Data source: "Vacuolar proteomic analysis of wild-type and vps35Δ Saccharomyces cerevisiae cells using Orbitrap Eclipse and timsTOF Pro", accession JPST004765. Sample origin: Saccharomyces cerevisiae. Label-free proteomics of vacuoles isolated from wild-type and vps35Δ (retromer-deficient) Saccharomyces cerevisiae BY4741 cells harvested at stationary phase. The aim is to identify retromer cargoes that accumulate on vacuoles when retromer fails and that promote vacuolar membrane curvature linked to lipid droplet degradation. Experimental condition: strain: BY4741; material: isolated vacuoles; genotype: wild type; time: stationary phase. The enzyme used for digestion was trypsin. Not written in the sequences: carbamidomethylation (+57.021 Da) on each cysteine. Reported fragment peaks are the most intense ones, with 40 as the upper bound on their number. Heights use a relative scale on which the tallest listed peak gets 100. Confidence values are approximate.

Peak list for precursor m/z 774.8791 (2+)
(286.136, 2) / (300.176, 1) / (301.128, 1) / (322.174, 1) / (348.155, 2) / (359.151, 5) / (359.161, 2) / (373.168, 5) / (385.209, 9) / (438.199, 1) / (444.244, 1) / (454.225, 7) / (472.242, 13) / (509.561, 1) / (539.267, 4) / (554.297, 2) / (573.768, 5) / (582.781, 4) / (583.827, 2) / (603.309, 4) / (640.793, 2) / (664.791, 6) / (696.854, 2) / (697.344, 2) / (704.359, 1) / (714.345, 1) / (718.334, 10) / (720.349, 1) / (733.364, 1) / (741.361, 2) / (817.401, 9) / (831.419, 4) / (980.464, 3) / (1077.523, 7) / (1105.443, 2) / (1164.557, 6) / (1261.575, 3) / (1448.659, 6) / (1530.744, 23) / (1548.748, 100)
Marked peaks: 348.155 int. SPY, 385.209 b4, 444.244 a5, 454.225 b5-H2O, 472.242 b5, 539.267 y9++, 573.768 y10-H2O++, 582.781 y10++, 603.309 y5, 714.345 b7-H2O, 718.334 y6, 817.401 y7, 831.419 b8, 980.464 y8, 1077.523 y9, 1164.557 y10, 1261.575 b12, 1548.748 prec
Proposed peptide: VGIDSPYVDDEAIR
Confidence: 99%
Modifications: none
Chemical formula: C67H105N17O25
Mass error: -2.0 ppm
Share of listed intensity explained: 72%
Backbone bonds with an ion: 7 of 13
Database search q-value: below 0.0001
Protein match: Uncharacterized protein YER121W (YER121W, P40076)
Position in protein: 55-68
Taxon: Saccharomyces cerevisiae
Observed mass: 1547.744 Da
Residues whose order the peaks leave open: V1-D4, D10-A12, I13-R14